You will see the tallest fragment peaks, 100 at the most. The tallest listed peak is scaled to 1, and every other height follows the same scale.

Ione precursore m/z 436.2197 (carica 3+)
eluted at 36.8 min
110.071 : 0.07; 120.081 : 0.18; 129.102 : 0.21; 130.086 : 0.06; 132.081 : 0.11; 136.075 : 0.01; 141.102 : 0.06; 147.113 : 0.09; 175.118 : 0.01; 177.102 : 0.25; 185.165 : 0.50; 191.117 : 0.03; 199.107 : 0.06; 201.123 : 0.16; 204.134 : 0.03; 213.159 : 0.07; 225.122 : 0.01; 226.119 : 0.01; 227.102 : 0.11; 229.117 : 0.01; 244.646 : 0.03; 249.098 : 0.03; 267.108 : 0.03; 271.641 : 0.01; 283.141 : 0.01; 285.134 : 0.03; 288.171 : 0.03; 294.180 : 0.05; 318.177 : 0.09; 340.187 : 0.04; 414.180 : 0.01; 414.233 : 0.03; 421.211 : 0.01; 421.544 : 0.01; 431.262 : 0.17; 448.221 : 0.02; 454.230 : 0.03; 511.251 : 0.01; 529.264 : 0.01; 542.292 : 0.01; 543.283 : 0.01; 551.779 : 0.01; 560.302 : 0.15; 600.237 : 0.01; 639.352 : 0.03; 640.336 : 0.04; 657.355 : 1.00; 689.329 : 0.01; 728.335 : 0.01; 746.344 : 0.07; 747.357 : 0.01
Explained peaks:
y1+ +K	147.113
y2+ +F	294.180
y5+ +EEH	689.329
y6+ +G	746.344
y9++ +KDL	551.779
b3+ +(cam)-FKD	448.221
y1-H2O+	129.102
y1-NH3+	130.086
y4-H2O++	271.641
y6-H2O+	728.335
y7-H2O++	421.211
a1+	177.102
internal KDLG	414.233
Imm-H	110.071
Imm-F	120.081
Possible peptides: {"(cam)-FKDLGEEHFK": "70%", "other": "30%"}
Neutral mass: 1305.637 Da

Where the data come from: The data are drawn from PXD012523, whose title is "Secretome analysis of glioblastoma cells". The material is from Homo sapiens. The study asks which proteins glioblastoma cells secrete under hypoxia in a PERK-dependent way. Conditioned serum-free media from LN308 cells were collected after 72 h under hypoxia or normoxia, with or without the PERK inhibitor GSK2606414, and analysed by label-free shotgun proteomics. Sample details: strain: LN308 glioblastoma cell line; material: conditioned medium (secretome); medium: serum-free DMEM; extract: ethanol-precipitated proteins, tryptic digest. Enzyme used for proteolysis: trypsin. Run on Q Exactive.